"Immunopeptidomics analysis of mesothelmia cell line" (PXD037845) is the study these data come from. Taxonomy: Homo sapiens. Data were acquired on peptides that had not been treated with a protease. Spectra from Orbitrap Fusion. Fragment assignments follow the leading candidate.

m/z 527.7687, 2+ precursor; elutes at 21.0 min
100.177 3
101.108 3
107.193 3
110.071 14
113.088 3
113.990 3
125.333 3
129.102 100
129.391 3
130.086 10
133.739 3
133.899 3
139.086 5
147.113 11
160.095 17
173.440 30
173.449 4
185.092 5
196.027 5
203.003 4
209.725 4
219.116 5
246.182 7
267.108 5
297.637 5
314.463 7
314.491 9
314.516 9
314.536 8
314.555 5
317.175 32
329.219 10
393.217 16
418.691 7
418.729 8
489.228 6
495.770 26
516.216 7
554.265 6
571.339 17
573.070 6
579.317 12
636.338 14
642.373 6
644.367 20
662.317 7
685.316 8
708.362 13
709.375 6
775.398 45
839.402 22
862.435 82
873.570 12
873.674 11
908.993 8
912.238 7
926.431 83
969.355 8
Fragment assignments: [(147.113, "y1"), (246.182, "y2"), (393.217, "y3"), (579.317, "y5"), (708.362, "y6"), (839.402, "y7"), (926.431, "y8"), (662.317, "b6"), (129.102, "y1-H2O"), (130.086, "y1-NH3"), (329.219, "y3-CH4SO"), (775.398, "y7-CH4SO"), (862.435, "y8-CH4SO"), (101.108, "a1"), (495.770, "prec-CH4SO²⁺")]
Likeliest peptide: KSMESVM[Oxidation]VK (secure)
Error: +2.8 ppm
Intensity explained: 56%
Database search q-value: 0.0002
Source protein: DNA-directed RNA polymerase II subunit RPB1 (POLR2A, P24928)
Residues: 866-874
Protein's organism: Homo sapiens
Stretches of unproven order: S5-V6